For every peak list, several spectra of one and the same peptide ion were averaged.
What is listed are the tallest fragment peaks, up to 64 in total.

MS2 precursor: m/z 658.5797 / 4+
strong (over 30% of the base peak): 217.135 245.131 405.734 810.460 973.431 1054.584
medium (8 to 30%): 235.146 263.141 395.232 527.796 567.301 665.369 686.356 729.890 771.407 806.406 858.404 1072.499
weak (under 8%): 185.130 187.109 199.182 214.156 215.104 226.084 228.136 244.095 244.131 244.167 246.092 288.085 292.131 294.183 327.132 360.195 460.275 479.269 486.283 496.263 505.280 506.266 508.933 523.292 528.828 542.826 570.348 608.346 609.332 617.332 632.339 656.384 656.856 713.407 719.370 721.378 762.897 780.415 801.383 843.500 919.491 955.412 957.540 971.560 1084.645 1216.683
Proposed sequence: KDTSGKLIQLMNETVDGDYQTFK
P(correct): 99%
Lower-ranked matches: none
PTMs: none
Molecular formula: C114H183N29O40S
Calculated mass: 2630.2898 Da
Bond coverage: 16 of 22
Protein: Pyruvate dehydrogenase E1 component (aceE, P0AFG8)
Residues whose order the peaks leave open: K1-D2, T3-K6, F22-K23
Interpreted peaks:
244.13	b(2)
288.09	int DGD
294.18	y(2)
395.23	y(3)
486.28	b(9)^2
505.28	y(4)-H2O
506.27	y(4)-NH3
523.29	y(4)
542.83	b(10)^2
608.35	b(11)^2
617.33	b(6)
656.86	b(12)-NH3^2
665.37	b(12)^2
686.36	y(5)
721.38	b(13)-NH3^2
729.89	b(13)^2
771.41	b(14)-H2O^2
780.42	b(14)^2
801.38	y(6)
843.50	b(8)
858.40	y(7)
971.56	b(9)
973.43	y(8)
1072.50	y(9)
1084.65	b(10)

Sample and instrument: The sample comes from Escherichia coli. The peptide ions were fragmented by HCD.